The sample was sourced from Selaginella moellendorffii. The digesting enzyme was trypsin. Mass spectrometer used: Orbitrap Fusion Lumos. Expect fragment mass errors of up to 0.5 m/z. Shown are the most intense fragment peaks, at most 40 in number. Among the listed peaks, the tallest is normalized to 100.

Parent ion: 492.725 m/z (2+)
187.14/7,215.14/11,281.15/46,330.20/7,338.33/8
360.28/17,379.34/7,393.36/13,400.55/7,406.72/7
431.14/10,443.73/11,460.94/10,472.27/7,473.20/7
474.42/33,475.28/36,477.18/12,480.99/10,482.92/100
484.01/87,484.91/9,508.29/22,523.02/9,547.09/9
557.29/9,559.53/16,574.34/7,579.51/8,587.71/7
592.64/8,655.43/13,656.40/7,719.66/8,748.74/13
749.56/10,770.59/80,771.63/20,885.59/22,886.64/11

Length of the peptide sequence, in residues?
Its length is 8 residues.

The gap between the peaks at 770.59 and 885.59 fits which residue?
Gap 115.00: aspartate (D), residue mass 115.03.

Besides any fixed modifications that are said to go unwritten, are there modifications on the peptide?
No, there is none to report.

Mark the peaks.
187.14 [a2] | 215.14 [b2] | 330.20 [b3] | 393.36 [y3] | 477.18 [b4] | 508.29 [y4] | 574.34 [b5-H2O] | 655.43 [y5] | 656.40 [y5 iso1] | 770.59 [y6] | 771.63 [y6 iso1] | 885.59 [y7] | 886.64 [y7 iso1]

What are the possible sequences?
VDDFDAFR
Estimated confidence: near certain, 99%
Other contenders: n/a

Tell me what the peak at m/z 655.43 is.
The annotation at m/z 655.43 is y5, which stands for the last 5 residues (FDAFR), charge 1+.

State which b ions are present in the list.
b2, b3 and b4.